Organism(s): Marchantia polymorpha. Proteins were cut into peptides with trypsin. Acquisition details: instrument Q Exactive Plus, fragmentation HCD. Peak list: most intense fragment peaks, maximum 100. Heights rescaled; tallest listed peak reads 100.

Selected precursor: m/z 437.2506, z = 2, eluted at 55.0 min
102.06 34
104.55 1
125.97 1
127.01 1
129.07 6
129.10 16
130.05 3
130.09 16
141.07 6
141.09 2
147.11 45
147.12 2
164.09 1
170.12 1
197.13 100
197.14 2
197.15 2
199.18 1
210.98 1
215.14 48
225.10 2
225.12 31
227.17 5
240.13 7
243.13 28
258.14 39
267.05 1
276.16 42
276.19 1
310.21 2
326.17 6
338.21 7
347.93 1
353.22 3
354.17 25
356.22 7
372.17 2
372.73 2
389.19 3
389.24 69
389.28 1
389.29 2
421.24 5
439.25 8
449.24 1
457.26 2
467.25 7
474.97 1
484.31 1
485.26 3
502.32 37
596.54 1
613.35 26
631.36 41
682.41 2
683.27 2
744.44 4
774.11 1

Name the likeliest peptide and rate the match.
ELEILEK (high)

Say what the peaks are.
y1 147.11; y2 276.16; y3 389.24; y4 502.32; y5 631.36; y6 744.44; y6++ 372.73; b2 243.13; b3 372.17; b4 485.26; y1-H2O 129.10; y1-NH3 130.09; y2-H2O 258.14; y4-H2O 484.31; y5-H2O 613.35; b2-H2O 225.12; b3-H2O 354.17; b4-H2O 467.25; a1 102.06; a2 215.14; a4 457.26; int IL-CO 199.18; int IL 227.17; int LEI-H2O 338.21; int LEI 356.22

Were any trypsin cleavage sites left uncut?
No missed sites.

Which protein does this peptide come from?
oligopeptidase A (AXG93_4079s1310, A0A176VT97), residues 161 to 167.

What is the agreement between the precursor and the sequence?
Error +1.3 ppm vs. calculated m/z 437.2500.